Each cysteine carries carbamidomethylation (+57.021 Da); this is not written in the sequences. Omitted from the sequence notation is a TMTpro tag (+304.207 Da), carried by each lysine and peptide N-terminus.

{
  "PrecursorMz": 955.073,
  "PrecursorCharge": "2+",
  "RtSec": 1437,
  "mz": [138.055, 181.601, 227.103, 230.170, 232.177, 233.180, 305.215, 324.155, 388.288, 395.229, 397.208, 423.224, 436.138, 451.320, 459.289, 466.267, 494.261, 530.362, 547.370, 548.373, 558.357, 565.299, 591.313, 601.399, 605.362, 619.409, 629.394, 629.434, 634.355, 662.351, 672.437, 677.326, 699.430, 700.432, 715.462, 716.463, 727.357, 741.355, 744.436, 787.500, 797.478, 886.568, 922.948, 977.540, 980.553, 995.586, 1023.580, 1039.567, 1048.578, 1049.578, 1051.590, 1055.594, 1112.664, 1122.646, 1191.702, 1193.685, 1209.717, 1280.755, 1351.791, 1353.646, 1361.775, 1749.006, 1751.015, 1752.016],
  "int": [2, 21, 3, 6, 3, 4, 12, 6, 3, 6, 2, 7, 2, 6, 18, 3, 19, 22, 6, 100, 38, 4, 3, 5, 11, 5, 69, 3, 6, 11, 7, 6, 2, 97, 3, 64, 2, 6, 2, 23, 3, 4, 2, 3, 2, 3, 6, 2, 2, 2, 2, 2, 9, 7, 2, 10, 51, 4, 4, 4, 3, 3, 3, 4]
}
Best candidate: PGVAAPPEVAPAPK, 0.99
Modifications: only the fixed ones
Chemical formula: C76[13C]14H147N17[15N]4O23
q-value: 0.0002
Source protein: Protein PRRC2C (Prrc2c, Q3TLH4)
Protein positions: 108-121
Organism: Mus musculus
Order not fixed by the main ion series: P1-G2, P7-E8
Annotation: 548.37 (y2); 700.43 (b5); 629.39 (b4); 716.46 (y4); 1209.72 (y9); 558.36 (b3); 787.50 (y5); 530.36 (a3); 494.26 (internal-PPEVA); 459.29 (b2); 305.22 (intact tag); 605.36 (y9(2+)); 1193.69 (b10); 1112.66 (y8); 423.22 (internal-PPEV); 1122.65 (b9); 672.44 (a5); 324.16 (internal-PPE); 1023.58 (b8); 451.32 (y1); 619.41 (y3); 601.40 (y3-H2O); 565.30 (internal-PEVAPA); 1280.76 (y10); 886.57 (y6); 1351.79 (y11); 1361.78 (b12); 591.31 (internal-PPEVAP); 797.48 (b6); 227.10 (internal-PE); 995.59 (a8); 397.21 (internal-PEVA); 699.43 (y4-NH3); 1191.70 (y9-H2O)

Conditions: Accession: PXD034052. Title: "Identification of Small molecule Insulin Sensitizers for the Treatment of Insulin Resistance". Species: Mus musculus. The sample: multiplex: pooled TMTpro-16plex channels of mixed experimental conditions. Proteins were proteolysed with trypsin. Instrument: Orbitrap Eclipse, HCD.